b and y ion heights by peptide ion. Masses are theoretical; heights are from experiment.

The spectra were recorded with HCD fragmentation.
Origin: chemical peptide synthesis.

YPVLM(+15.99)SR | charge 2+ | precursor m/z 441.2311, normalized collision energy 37
175.119  17 = y1
261.123  18 = b2
261.639  3 = y4²⁺
262.151  14 = y2
359.699  26 = y6²⁺
409.186  18 = y3
522.270  100 = y4
621.339  68 = y5
718.392  16 = y6

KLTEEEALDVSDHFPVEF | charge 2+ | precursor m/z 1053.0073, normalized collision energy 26
242.186  7 = b2
295.129  9 = y2
343.234  5 = b3
394.197  1 = y3
472.277  7 = b4
491.250  100 = y4
601.319  7 = b5
638.318  22 = y5
730.362  12 = b6
734.352  24 = b13²⁺
775.377  12 = y6
801.399  12 = b7
807.886  47 = b14²⁺
856.412  13 = b15²⁺
890.404  5 = y7
905.947  63 = b16²⁺
914.483  20 = b8
932.418  2 = y16²⁺
970.468  97 = b17²⁺
977.436  18 = y8
988.960  3 = y17²⁺
1029.510  22 = b9
1076.505  16 = y9
1128.578  15 = b10
1191.532  16 = y10
1215.610  3 = b11
1304.616  5 = y11
1330.637  5 = b12
1375.653  4 = y12
1467.696  2 = b13

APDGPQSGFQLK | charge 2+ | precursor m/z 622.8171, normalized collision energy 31
147.113  19 = y1
169.097  14 = b2
260.197  18 = y2
284.124  17 = b3
341.146  12 = b4
388.255  7 = y3
438.198  1 = b5
452.748  15 = y8²⁺
481.259  6 = y9²⁺
535.324  5 = y4
538.772  2 = y10²⁺
566.257  6 = b6
587.299  100 = y11²⁺
592.345  20 = y5
653.289  3 = b7
679.377  35 = y6
710.310  5 = b8
807.436  6 = y7
857.379  6 = b9
904.489  33 = y8
961.510  49 = y9
985.437  10 = b10
1076.537  49 = y10
1098.521  3 = b11
1173.590  3 = y11

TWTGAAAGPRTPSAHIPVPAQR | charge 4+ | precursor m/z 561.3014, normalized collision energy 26
288.134  28 = b2
334.198  8 = y6²⁺
389.182  3 = b3
390.740  3 = y7²⁺
459.269  1 = y8²⁺
471.267  9 = y4
488.244  5 = b15³⁺
525.939  3 = b16³⁺
528.630  1 = y15³⁺
575.988  3 = y17³⁺
599.667  2 = y18³⁺
618.675  16 = y19³⁺
652.357  100 = y20³⁺
667.389  82 = y6
714.384  3 = y21³⁺
731.863  6 = b15²⁺
780.473  3 = y7
788.405  2 = b16²⁺
792.442  1 = y15²⁺

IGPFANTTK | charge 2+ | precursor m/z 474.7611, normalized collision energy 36
147.113  19 = y1
171.113  15 = b2
248.160  19 = y2
341.182  3 = y6²⁺
349.208  20 = y3
389.708  49 = y7²⁺
418.219  2 = y8²⁺
463.251  28 = y4
534.288  76 = y5
681.357  100 = y6
778.409  18 = y7
835.431  44 = y8

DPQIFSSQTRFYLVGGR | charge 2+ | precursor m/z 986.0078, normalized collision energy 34
175.119  5 = y1
289.162  4 = y3
341.146  6 = b3
388.230  1 = y4
454.230  2 = b4
664.378  2 = y6
759.397  1 = y13²⁺
811.446  2 = y7
815.939  2 = y14²⁺
879.968  1 = y15²⁺
928.494  100 = y16²⁺

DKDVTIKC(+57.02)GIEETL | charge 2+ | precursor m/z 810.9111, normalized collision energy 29
132.102  41 = y1
233.150  98 = y2
244.129  65 = b2
359.156  99 = b3
458.225  81 = b4
559.272  39 = b5
630.319  26 = b11²⁺
672.356  86 = b6
689.350  27 = y12²⁺
694.840  77 = b12²⁺
745.364  100 = b13²⁺
949.466  94 = y8
1062.550  32 = y9
1130.587  45 = b10
1163.598  58 = y10
1259.630  28 = b11
1377.693  34 = y12

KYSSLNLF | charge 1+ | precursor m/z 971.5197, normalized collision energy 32
166.086  6 = y1
279.170  10 = y2
292.166  39 = b2
379.198  40 = b3
393.213  9 = y3
466.230  24 = b4
506.297  5 = y4
579.314  100 = b5
693.357  72 = b6
806.441  88 = b7

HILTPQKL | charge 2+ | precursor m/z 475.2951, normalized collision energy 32
132.102  10 = y1
251.150  100 = b2
260.197  64 = y2
281.671  2 = b5²⁺
364.234  26 = b3
388.255  3 = y3
465.282  97 = b4
485.308  70 = y4
562.335  5 = b5
586.356  19 = y5
690.393  37 = b6
699.440  26 = y6
812.524  14 = y7

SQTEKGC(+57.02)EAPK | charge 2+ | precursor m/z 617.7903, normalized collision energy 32
147.113  17 = y1
216.098  63 = b2
244.166  100 = y2
315.203  21 = y3
317.146  14 = b3
460.693  5 = b8²⁺
510.245  31 = y9²⁺
574.283  11 = b5
604.276  6 = y5
661.297  52 = y6
789.392  38 = y7
918.435  26 = y8
920.378  15 = b8
991.415  31 = b9
1019.483  77 = y9

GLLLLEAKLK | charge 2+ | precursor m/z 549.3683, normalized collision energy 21
147.113  18 = y1
171.113  17 = b2
260.197  13 = y2
284.197  76 = b3
388.292  2 = y3
397.281  39 = b4
407.773  13 = y7²⁺
459.329  21 = y4
464.315  90 = y8²⁺
510.365  20 = b5
520.858  7 = y9²⁺
588.372  57 = y5
639.408  7 = b6
701.456  100 = y6
710.445  8 = b7
814.540  74 = y7
838.540  2 = b8
927.624  24 = y8
951.624  19 = b9

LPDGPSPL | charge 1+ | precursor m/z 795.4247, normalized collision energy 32
211.144  10 = b2
229.155  97 = y2
316.187  9 = y3
326.171  11 = b3
383.193  17 = b4
413.239  19 = y4
470.261  20 = y5
480.245  5 = b5
567.277  45 = b6
585.288  5 = y6
664.330  18 = b7
682.341  100 = y7

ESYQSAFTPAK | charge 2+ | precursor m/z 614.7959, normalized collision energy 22
147.113  7 = y1
217.082  8 = b2
218.150  3 = y2
315.203  73 = y3
380.145  5 = b3
416.250  48 = y4
425.227  10 = y8²⁺
506.759  32 = y9²⁺
508.204  10 = b4
550.275  3 = y10²⁺
563.319  41 = y5
595.236  5 = b5
634.356  39 = y6
666.273  3 = b6
721.388  100 = y7
813.341  5 = b7
849.446  30 = y8
914.389  7 = b8
1012.510  16 = y9
1082.479  1 = b10
1099.542  1 = y10

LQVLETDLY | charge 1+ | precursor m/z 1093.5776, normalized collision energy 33
242.150  100 = b2
295.165  5 = y2
341.218  80 = b3
454.302  13 = b4
583.345  7 = b5
684.393  2 = b6
799.420  10 = b7
912.504  2 = b8